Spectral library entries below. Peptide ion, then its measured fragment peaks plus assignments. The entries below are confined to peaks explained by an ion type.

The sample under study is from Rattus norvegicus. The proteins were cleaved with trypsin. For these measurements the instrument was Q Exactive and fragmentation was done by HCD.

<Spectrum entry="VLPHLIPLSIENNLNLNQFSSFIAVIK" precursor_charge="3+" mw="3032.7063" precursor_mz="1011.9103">
<data>
  <ion mz="147.113" rel="137" assignment="y1"/>
  <ion mz="185.165" rel="99" assignment="a2"/>
  <ion mz="200.139" rel="71" assignment="int. NL-CO"/>
  <ion mz="228.134" rel="138" assignment="int. NL"/>
  <ion mz="229.093" rel="69" assignment="int. NN"/>
  <ion mz="235.119" rel="504" assignment="int. PH"/>
  <ion mz="243.109" rel="72" assignment="int. NQ"/>
  <ion mz="260.197" rel="260" assignment="y2"/>
  <ion mz="280.163" rel="88" assignment="int. PLS-H2O"/>
  <ion mz="298.176" rel="87" assignment="int. PLS"/>
  <ion mz="342.176" rel="80" assignment="int. NNL"/>
  <ion mz="348.202" rel="305" assignment="int. LPH"/>
  <ion mz="359.265" rel="143" assignment="y3"/>
  <ion mz="430.301" rel="365" assignment="y4"/>
  <ion mz="433.292" rel="82" assignment="b8-H2O++"/>
  <ion mz="447.270" rel="156" assignment="b4"/>
  <ion mz="461.287" rel="394" assignment="int. LPHL"/>
  <ion mz="532.359" rel="105" assignment="a5"/>
  <ion mz="540.305" rel="87" assignment="int. PLSIE"/>
  <ion mz="543.387" rel="133" assignment="y5"/>
  <ion mz="560.354" rel="497" assignment="b5"/>
  <ion mz="645.445" rel="97" assignment="a6"/>
  <ion mz="654.344" rel="87" assignment="int. PLSIEN"/>
  <ion mz="673.439" rel="999" assignment="b6"/>
  <ion mz="690.452" rel="66" assignment="y6"/>
  <ion mz="720.917" rel="140" assignment="b13++"/>
  <ion mz="777.482" rel="164" assignment="y7"/>
  <ion mz="864.524" rel="331" assignment="y8"/>
  <ion mz="883.587" rel="102" assignment="b8"/>
  <ion mz="952.600" rel="133" assignment="b9-H2O"/>
  <ion mz="970.608" rel="157" assignment="b9"/>
  <ion mz="994.544" rel="77" assignment="y9-NH3"/>
  <ion mz="1065.692" rel="105" assignment="b10-H2O"/>
  <ion mz="1083.686" rel="74" assignment="b10"/>
  <ion mz="1122.623" rel="90" assignment="y10-NH3"/>
  <ion mz="1139.645" rel="162" assignment="y10"/>
  <ion mz="1212.740" rel="121" assignment="b11"/>
  <ion mz="1236.656" rel="68" assignment="y11-NH3"/>
  <ion mz="1237.657" rel="78" assignment="b22-NH3++"/>
  <ion mz="1253.689" rel="432" assignment="y11"/>
  <ion mz="1326.758" rel="64" assignment="b12"/>
  <ion mz="1366.781" rel="183" assignment="y12"/>
  <ion mz="1440.826" rel="104" assignment="b13"/>
  <ion mz="1463.800" rel="89" assignment="y13-NH3"/>
  <ion mz="1480.815" rel="354" assignment="y13"/>
  <ion mz="1553.897" rel="78" assignment="b14"/>
  <ion mz="1593.885" rel="64" assignment="y14"/>
</data>
</Spectrum>
Confidence in the match: 99%

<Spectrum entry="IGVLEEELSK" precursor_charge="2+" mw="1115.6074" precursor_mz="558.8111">
<data>
  <ion mz="143.118" rel="52" assignment="a2"/>
  <ion mz="147.113" rel="124" assignment="y1"/>
  <ion mz="157.097" rel="53" assignment="int. GV"/>
  <ion mz="171.113" rel="433" assignment="b2"/>
  <ion mz="185.165" rel="182" assignment="int. VL-CO"/>
  <ion mz="213.159" rel="36" assignment="int. VL"/>
  <ion mz="215.139" rel="120" assignment="int. LE-CO"/>
  <ion mz="234.144" rel="228" assignment="y2"/>
  <ion mz="243.133" rel="146" assignment="int. LE"/>
  <ion mz="259.092" rel="107" assignment="int. EE"/>
  <ion mz="270.180" rel="323" assignment="b3"/>
  <ion mz="347.228" rel="242" assignment="y3"/>
  <ion mz="370.124" rel="52" assignment="int. EEE-H2O"/>
  <ion mz="372.176" rel="117" assignment="int. LEE"/>
  <ion mz="388.134" rel="127" assignment="int. EEE"/>
  <ion mz="399.226" rel="41" assignment="int. GVLE"/>
  <ion mz="476.272" rel="199" assignment="y4"/>
  <ion mz="501.217" rel="123" assignment="int. LEEE"/>
  <ion mz="587.303" rel="57" assignment="y5-H2O"/>
  <ion mz="605.313" rel="270" assignment="y5"/>
  <ion mz="716.348" rel="61" assignment="y6-H2O"/>
  <ion mz="734.356" rel="777" assignment="y6"/>
  <ion mz="770.388" rel="40" assignment="b7"/>
  <ion mz="847.440" rel="999" assignment="y7"/>
  <ion mz="946.510" rel="254" assignment="y8"/>
  <ion mz="1003.528" rel="841" assignment="y9"/>
</data>
</Spectrum>
Confidence in the match: 99%

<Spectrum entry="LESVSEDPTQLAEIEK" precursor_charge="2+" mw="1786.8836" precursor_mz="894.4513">
<data>
  <ion mz="147.112" rel="84" assignment="y1"/>
  <ion mz="159.113" rel="201" assignment="int. SV-CO"/>
  <ion mz="187.107" rel="137" assignment="int. SV"/>
  <ion mz="199.071" rel="117" assignment="int. ES-H2O"/>
  <ion mz="215.139" rel="319" assignment="a2"/>
  <ion mz="217.082" rel="168" assignment="int. ES"/>
  <ion mz="243.133" rel="474" assignment="b2"/>
  <ion mz="256.129" rel="42" assignment="int. SVS-H2O"/>
  <ion mz="258.144" rel="95" assignment="y2-H2O"/>
  <ion mz="274.138" rel="75" assignment="int. SVS"/>
  <ion mz="276.155" rel="118" assignment="y2"/>
  <ion mz="309.153" rel="65" assignment="int. PTQ-H2O"/>
  <ion mz="312.155" rel="555" assignment="b3-H2O"/>
  <ion mz="314.171" rel="49" assignment="int. LAE"/>
  <ion mz="327.167" rel="127" assignment="int. PTQ"/>
  <ion mz="330.164" rel="383" assignment="b3"/>
  <ion mz="332.109" rel="206" assignment="int. SED"/>
  <ion mz="389.240" rel="72" assignment="y3"/>
  <ion mz="411.223" rel="125" assignment="b4-H2O"/>
  <ion mz="518.280" rel="127" assignment="y4"/>
  <ion mz="589.318" rel="236" assignment="y5"/>
  <ion mz="702.404" rel="162" assignment="y6"/>
  <ion mz="813.439" rel="46" assignment="y7-NH3"/>
  <ion mz="830.455" rel="42" assignment="y7"/>
  <ion mz="931.511" rel="44" assignment="y8"/>
  <ion mz="1010.558" rel="42" assignment="y9-H2O"/>
  <ion mz="1028.560" rel="999" assignment="y9"/>
  <ion mz="1143.592" rel="348" assignment="y10"/>
  <ion mz="1272.625" rel="208" assignment="y11"/>
  <ion mz="1359.660" rel="635" assignment="y12"/>
  <ion mz="1458.725" rel="49" assignment="y13"/>
  <ion mz="1545.750" rel="126" assignment="y14"/>
  <ion mz="1546.766" rel="188" assignment="y14 isotope"/>
</data>
</Spectrum>
Confidence in the match: 99%

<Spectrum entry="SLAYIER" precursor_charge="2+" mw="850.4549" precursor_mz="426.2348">
<data>
  <ion mz="157.133" rel="65" assignment="int. LA-CO"/>
  <ion mz="158.092" rel="25" assignment="y1-NH3"/>
  <ion mz="173.128" rel="999" assignment="a2"/>
  <ion mz="175.119" rel="212" assignment="y1"/>
  <ion mz="185.128" rel="22" assignment="int. LA"/>
  <ion mz="201.123" rel="276" assignment="b2"/>
  <ion mz="207.112" rel="65" assignment="int. AY-CO"/>
  <ion mz="215.139" rel="25" assignment="int. IE-CO"/>
  <ion mz="235.108" rel="74" assignment="int. AY"/>
  <ion mz="243.133" rel="34" assignment="int. IE"/>
  <ion mz="249.159" rel="28" assignment="int. YI-CO"/>
  <ion mz="272.159" rel="57" assignment="b3"/>
  <ion mz="277.155" rel="12" assignment="int. YI"/>
  <ion mz="287.134" rel="67" assignment="y2-NH3"/>
  <ion mz="304.160" rel="52" assignment="y2"/>
  <ion mz="348.191" rel="12" assignment="int. LAY"/>
  <ion mz="400.216" rel="48" assignment="y3-NH3"/>
  <ion mz="417.244" rel="171" assignment="y3"/>
  <ion mz="563.284" rel="23" assignment="y4-NH3"/>
  <ion mz="580.308" rel="319" assignment="y4"/>
  <ion mz="634.317" rel="27" assignment="y5-NH3"/>
  <ion mz="651.345" rel="953" assignment="y5"/>
</data>
</Spectrum>
Confidence in the match: 99%

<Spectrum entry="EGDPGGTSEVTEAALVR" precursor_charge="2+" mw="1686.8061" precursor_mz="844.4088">
<data>
  <ion mz="155.082" rel="93" assignment="int. PG"/>
  <ion mz="175.119" rel="535" assignment="y1"/>
  <ion mz="212.103" rel="88" assignment="int. PGG"/>
  <ion mz="274.187" rel="89" assignment="y2"/>
  <ion mz="284.087" rel="82" assignment="b3-H2O"/>
  <ion mz="381.140" rel="135" assignment="b4-H2O"/>
  <ion mz="458.307" rel="99" assignment="y4"/>
  <ion mz="529.348" rel="124" assignment="y5"/>
  <ion mz="684.858" rel="197" assignment="y14-H2O++"/>
  <ion mz="693.865" rel="999" assignment="y14++"/>
  <ion mz="759.439" rel="753" assignment="y7"/>
  <ion mz="858.504" rel="477" assignment="y8"/>
  <ion mz="987.549" rel="353" assignment="y9"/>
  <ion mz="1074.566" rel="590" assignment="y10"/>
  <ion mz="1175.610" rel="175" assignment="y11"/>
  <ion mz="1289.652" rel="330" assignment="y13"/>
  <ion mz="1386.733" rel="155" assignment="y14"/>
</data>
</Spectrum>
Confidence in the match: 99%